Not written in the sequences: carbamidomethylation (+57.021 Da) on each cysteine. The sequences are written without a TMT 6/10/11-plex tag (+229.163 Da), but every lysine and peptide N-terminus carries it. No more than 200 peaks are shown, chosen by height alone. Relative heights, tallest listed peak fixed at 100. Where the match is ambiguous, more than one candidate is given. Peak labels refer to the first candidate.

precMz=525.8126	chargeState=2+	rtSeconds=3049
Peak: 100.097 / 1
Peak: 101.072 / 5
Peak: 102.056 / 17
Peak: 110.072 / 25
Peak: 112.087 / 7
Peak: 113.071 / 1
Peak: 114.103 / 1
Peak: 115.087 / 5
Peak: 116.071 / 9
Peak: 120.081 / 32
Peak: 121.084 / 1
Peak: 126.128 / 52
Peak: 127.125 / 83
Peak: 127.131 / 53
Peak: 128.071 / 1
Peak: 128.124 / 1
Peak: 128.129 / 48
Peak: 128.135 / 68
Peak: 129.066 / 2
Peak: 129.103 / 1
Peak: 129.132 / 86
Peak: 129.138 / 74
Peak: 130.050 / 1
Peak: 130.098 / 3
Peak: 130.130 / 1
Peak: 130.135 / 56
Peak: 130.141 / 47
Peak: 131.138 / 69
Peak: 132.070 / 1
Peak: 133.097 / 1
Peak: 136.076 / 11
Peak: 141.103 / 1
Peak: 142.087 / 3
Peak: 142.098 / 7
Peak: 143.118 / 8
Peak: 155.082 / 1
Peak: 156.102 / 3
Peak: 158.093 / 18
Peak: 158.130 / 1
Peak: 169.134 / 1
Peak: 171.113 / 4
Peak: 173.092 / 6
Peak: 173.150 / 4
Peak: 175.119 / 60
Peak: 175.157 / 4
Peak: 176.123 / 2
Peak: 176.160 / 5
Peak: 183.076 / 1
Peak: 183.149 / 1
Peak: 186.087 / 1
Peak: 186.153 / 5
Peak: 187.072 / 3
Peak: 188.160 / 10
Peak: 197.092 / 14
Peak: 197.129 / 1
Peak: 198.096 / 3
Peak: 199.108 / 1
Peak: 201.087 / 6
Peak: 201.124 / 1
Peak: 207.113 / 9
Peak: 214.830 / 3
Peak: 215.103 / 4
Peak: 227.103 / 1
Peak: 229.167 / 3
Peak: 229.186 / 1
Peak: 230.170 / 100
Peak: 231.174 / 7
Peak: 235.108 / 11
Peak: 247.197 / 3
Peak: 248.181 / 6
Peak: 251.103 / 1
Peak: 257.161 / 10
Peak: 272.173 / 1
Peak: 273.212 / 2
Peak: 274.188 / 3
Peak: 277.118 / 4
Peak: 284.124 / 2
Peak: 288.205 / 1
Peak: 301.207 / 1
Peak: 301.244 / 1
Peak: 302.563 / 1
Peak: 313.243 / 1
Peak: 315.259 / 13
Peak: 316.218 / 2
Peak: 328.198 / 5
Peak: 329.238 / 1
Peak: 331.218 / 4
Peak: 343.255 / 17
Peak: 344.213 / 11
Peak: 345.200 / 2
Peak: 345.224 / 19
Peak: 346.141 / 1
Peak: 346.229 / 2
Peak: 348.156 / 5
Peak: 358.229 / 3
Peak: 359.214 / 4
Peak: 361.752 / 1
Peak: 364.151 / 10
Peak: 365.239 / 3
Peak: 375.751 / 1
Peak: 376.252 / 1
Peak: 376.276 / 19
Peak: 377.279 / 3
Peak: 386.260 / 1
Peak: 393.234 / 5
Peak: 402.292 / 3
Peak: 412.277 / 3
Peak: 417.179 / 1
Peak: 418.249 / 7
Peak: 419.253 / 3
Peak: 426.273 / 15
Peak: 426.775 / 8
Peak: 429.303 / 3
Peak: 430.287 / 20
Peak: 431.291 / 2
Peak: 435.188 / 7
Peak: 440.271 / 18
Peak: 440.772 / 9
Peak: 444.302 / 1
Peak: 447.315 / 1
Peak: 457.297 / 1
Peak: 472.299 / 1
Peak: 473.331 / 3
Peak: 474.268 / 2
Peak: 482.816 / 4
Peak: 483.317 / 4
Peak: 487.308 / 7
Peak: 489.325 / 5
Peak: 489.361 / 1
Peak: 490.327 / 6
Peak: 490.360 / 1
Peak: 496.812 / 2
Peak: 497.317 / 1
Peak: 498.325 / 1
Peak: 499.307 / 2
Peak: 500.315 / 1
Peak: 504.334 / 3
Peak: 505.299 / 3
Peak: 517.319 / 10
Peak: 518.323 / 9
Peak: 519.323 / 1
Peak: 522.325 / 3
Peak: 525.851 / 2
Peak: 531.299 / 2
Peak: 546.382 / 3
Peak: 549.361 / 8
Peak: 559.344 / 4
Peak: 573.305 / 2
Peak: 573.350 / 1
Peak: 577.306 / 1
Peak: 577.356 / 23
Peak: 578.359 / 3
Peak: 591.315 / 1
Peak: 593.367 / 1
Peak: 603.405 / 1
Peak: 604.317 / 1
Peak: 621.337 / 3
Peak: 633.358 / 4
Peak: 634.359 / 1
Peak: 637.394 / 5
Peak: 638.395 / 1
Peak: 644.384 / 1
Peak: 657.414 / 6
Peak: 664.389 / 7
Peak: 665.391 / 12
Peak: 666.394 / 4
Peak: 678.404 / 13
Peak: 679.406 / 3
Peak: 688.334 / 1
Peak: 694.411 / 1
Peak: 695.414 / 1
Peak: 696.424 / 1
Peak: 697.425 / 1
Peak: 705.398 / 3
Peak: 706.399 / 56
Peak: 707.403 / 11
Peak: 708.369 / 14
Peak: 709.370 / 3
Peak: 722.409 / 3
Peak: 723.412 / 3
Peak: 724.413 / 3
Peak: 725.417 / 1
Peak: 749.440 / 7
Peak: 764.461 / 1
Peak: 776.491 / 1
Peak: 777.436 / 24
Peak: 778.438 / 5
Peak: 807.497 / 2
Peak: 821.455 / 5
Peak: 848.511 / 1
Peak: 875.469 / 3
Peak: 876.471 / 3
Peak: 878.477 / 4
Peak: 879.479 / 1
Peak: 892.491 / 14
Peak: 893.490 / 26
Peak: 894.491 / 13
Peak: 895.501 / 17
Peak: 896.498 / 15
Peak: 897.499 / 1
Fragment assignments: y1 +R (175.119), y2 +V (274.188), y3 +A (345.224), y4 +E (474.268), y5 +F (621.337), y6 +S (708.369), b1 +L (343.255), b2 +S (430.287), b3 +F (577.356), b4 +E (706.399), b5 +A (777.436), y1-NH3 (158.093), y2-NH3 (257.161), y3-NH3 (328.198), b2-H2O (412.277), b3-H2O (559.344), a1 (315.259), a2 (402.292), a3 (549.361), a4 (678.404), a5 (749.440), internal SFE-H2O (346.141), internal FEA (348.156), internal SFE (364.151), internal SFEA (435.188), imm E (102.056), imm R-NH3 (112.087), imm F (120.081), cleaved tag (230.170), reporter (126.128), reporter (127.125), reporter (127.131), reporter (128.124), reporter (128.129), reporter (128.135), reporter (129.132), reporter (129.138), reporter (130.130), reporter (130.135), reporter (130.141), reporter (131.138), imm F 13C (121.084), y1 13C (176.123), cleaved tag 13C (231.174), y3 13C (346.229), b2 13C (431.291), b3 13C (578.359), a4 13C (679.406), b4 13C (707.403), y6 13C (709.370), b5 13C (778.438)
Candidates, best first: {"LSFEAVR": "99%"}
Chemical formula: C45[13C]4H80N11[15N]O13; Share of listed intensity explained: 66%; Bonds covered: 6 of 6; Precursor neutral mass: 1049.611 Da

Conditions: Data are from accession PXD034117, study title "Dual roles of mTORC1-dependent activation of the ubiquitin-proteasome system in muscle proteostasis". The biological source of the sample is Mus musculus. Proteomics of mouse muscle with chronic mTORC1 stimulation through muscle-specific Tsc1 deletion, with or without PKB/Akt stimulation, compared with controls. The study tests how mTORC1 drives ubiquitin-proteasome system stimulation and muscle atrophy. The peptides come from proteins digested with trypsin. Instrument for these spectra: Q Exactive HF.